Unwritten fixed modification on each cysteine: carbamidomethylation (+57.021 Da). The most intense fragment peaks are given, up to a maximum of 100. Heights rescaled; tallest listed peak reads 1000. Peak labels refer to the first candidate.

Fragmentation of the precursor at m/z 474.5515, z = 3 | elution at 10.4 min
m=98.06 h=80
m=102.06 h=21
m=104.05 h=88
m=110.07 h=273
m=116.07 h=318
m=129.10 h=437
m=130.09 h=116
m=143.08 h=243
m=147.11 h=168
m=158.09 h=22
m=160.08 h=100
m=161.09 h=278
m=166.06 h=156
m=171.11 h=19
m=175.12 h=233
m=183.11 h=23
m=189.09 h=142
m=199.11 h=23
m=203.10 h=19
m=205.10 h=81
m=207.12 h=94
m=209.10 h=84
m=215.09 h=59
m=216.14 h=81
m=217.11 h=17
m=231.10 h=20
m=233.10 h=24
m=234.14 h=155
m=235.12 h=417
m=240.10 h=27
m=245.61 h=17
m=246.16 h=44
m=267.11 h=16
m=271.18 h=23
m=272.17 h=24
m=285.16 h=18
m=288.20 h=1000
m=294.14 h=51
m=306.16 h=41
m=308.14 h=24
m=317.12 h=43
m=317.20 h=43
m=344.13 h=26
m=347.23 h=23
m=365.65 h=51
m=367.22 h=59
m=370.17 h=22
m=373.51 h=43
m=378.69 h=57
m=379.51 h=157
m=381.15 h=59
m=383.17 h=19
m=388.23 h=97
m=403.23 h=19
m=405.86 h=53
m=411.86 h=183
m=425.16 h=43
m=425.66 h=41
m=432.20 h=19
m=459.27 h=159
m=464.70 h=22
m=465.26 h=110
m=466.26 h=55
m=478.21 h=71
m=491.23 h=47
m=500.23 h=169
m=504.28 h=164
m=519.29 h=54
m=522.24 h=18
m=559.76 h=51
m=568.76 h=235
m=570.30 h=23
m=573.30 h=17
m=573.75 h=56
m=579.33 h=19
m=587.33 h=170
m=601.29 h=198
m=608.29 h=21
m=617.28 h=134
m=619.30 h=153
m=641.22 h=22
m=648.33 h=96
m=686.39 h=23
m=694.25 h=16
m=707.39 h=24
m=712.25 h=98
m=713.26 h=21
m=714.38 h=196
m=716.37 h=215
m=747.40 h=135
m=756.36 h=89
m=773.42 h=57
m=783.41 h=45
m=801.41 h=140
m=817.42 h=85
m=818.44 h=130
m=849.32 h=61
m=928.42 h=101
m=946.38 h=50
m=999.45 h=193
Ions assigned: y1 175.12; y2 288.20; y3 403.23; y4 504.28; y5 619.30; y6 756.36; y6++ 378.69; y8 928.42; y9 999.45; y9++ 500.23; y10++ 568.76; y10+++ 379.51; y11++ 617.28; y11+++ 411.86; b2 189.09; y1-NH3 158.09; y2-NH3 271.18; y5-H2O 601.29; y6-NH3++ 370.17; y9-H2O++ 491.23; y10-H2O++ 559.76; a2 161.09; PHA internal 306.16; HAGD internal 381.15; PHAGD internal 478.21; imm. H 110.07
Best hit: STPHAGDHDTDLR [high, 99%]
Modified residues: none; Precursor error: -0.3 ppm; Share of listed intensity explained: 42%; From protein: Proline iminopeptidase (pip, Q0RT91); Location: 74-86; Precursor neutral mass: 1420.633 Da; Stretches of unproven order: S1-T2, G6-D7

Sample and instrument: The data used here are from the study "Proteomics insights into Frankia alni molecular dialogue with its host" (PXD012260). Material from Frankia alni ACN14a was analysed. Recorded for this sample: strain: ACN14a. Digested with trypsin. The instrument used was Q Exactive.